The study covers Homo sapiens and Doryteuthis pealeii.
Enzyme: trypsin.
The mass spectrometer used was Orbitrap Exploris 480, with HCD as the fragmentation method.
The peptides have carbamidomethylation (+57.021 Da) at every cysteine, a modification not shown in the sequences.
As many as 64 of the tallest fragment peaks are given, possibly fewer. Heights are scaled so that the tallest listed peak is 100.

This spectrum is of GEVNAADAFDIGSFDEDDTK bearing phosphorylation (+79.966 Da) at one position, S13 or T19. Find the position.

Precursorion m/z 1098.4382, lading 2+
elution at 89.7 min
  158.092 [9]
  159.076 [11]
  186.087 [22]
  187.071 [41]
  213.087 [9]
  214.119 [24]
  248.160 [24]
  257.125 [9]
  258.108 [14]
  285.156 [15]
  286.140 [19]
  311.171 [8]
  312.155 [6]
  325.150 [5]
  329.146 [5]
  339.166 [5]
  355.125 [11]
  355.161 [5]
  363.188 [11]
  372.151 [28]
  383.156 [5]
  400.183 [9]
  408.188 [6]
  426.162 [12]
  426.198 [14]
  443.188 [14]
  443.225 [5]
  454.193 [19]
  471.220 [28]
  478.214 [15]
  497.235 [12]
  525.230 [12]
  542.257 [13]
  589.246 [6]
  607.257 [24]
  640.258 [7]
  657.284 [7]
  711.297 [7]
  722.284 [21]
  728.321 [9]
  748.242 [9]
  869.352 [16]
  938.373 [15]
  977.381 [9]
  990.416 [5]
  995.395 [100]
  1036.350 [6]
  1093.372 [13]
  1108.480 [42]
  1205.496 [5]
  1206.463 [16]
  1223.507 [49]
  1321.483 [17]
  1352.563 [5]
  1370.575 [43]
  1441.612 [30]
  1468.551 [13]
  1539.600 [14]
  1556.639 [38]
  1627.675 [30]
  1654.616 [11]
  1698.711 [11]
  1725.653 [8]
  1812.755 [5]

For y2 at 248.160, y5 at 607.257 and y6 at 722.284, S13 gives a match and placement on T19 gives none. It is on S13, making the peptide GEVNAADAFDIGS(+79.97)FDEDDTK.

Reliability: high
Fragment matches: 158.09 (internal-NA-CO) | 159.08 (a2) | 186.09 (internal-NA) | 187.07 (b2) | 214.12 (internal-VN) | 248.16 (y2) | 257.13 (internal-NAA) | 258.11 (internal-AAD) | 285.16 (internal-VNA) | 286.14 (b3) | 329.15 (internal-AADA) | 363.19 (y3) | 372.15 (internal-NAAD) | 383.16 (b4-NH3) | 400.18 (b4) | 443.23 (a5) | 454.19 (b5-NH3) | 471.22 (b5) | 478.21 (y4) | 525.23 (b6-NH3) | 542.26 (b6) | 589.25 (y5-H2O) | 607.26 (y5) | 640.26 (b7-NH3) | 657.28 (b7) | 711.30 (b8-NH3) | 722.28 (y6) | 728.32 (b8) | 869.35 (y7) | 938.37 (y8-H3PO4) | 990.42 (b10) | 995.40 (y9-H3PO4) | 1036.35 (y8) | 1093.37 (y9) | 1108.48 (y10-H3PO4) | 1206.46 (y10) | 1223.51 (y11-H3PO4) | 1321.48 (y11) | 1370.58 (y12-H3PO4) | 1441.61 (y13-H3PO4) | 1468.55 (y12) | 1539.60 (y13) | 1556.64 (y14-H3PO4) | 1627.68 (y15-H3PO4) | 1654.62 (y14) | 1698.71 (y16-H3PO4) | 1725.65 (y15) | 1812.76 (y17-H3PO4)